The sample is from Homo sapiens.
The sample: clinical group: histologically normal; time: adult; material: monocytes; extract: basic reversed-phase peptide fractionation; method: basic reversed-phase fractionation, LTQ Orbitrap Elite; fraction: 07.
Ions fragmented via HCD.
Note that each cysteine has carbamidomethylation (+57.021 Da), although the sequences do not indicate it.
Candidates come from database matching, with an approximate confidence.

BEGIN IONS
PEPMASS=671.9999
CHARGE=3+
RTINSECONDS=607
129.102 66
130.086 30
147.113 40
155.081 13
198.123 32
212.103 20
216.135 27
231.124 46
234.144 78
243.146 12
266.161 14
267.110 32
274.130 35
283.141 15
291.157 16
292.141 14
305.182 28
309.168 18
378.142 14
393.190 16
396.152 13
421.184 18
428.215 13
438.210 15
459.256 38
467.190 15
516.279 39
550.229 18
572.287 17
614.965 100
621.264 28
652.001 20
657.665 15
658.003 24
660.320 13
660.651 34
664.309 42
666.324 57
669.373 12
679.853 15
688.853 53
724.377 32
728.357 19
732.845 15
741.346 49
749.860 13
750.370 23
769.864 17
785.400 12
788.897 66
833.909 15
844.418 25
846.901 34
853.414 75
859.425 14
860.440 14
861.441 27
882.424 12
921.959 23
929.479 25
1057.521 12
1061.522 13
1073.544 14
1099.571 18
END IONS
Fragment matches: 147.113 = y1 +K, 234.144 = y2 +S, 305.182 = y3 +A, 516.279 = y5 +PN, 929.479 = y9, 688.853 = y13(2+), 724.377 = y14(2+) +A, 788.897 = y15(2+) +E, 853.414 = y16(2+) +E, 614.965 = y17(3+) +H, 309.168 = b2 +(+43.01)-KH, 438.210 = b3 +E, 749.860 = b13(2+), 129.102 = y1-H2O, 130.086 = y1-NH3, 216.135 = y2-H2O, 679.853 = y13-H2O(2+), 844.418 = y16-H2O(2+), 291.157 = b2-H2O, 292.141 = b2-NH3, 421.184 = b3-NH3, 550.229 = b4-NH3, 621.264 = b5-NH3, 741.346 = b13-NH3(2+), 846.901 = b15-NH3(2+), 882.424 = b16-NH3(2+), 666.324 = precursor-NH3(3+), 155.081 = internal PG, 212.103 = internal NP, 267.110 = internal HE, 283.141 = internal PNA, 378.142 = internal HEE-H2O, 396.152 = internal HEE, 467.190 = internal HEEA
Plausible peptides:
  (+43.01)-KHEEAPGHRPTTNPNASK (prob. 0.99)
Molecular formula: C83H132N30O29 | Monoisotopic mass: 2012.9776 Da | Precursor error: +0.1 ppm | Bond coverage: 10 of 17 | Protein: Cysteine and glycine-rich protein 1 (CSRP1, P21291) | Protein's organism: Homo sapiens | Observed mass: 2012.978 Da | Residues the ladder does not order: P6-R9, P10-N13, P14-N15